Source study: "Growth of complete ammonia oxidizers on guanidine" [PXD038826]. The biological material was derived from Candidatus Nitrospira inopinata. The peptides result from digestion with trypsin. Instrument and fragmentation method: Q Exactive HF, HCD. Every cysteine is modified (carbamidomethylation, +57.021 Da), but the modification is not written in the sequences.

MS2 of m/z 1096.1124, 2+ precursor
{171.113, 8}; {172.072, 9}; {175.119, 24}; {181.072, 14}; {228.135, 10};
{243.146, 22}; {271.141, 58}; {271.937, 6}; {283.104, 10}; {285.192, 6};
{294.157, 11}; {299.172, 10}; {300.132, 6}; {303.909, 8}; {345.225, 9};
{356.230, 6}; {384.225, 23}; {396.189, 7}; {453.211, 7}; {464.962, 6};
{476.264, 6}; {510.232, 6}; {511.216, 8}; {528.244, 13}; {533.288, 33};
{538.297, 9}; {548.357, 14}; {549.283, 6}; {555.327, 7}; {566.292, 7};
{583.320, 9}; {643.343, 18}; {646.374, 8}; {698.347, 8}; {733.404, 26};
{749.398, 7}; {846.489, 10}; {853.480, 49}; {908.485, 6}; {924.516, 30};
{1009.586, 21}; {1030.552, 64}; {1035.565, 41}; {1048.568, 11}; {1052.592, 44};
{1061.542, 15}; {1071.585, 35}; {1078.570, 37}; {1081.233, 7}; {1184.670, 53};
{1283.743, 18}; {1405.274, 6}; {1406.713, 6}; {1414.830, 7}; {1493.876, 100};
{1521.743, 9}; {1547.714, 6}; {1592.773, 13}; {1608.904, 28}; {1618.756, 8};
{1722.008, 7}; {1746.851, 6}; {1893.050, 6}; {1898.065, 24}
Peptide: AVQGNLDPLVLFAPLPEIER
Estimated probability: 99%
Matched intensity: 38%
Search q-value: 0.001
Protein: Uroporphyrinogen decarboxylase (hemE, A0A0S4KT23)
Location: 280-299
Organism: Candidatus Nitrospira
Neutral mass: 2190.210 Da
Order not shown by the fragments: A1-V2, G4-L6, P8-L9, P14-L15, P16-E19
Identified fragments: b2 = 171.113 | y1 = 175.119 | b3 = 299.172 | internal QGN = 300.132 | b5-NH3 = 453.211 | a6 = 555.327 | b6-NH3 = 566.292 | b6 = 583.320 | y5 = 643.343 | b7 = 698.347 | y7 = 853.480 | b9 = 908.485 | y8 = 924.516 | y9 = 1071.585 | y10 = 1184.670 | y11 = 1283.743 | y13 = 1493.876 | y14 = 1608.904 | y17 = 1893.050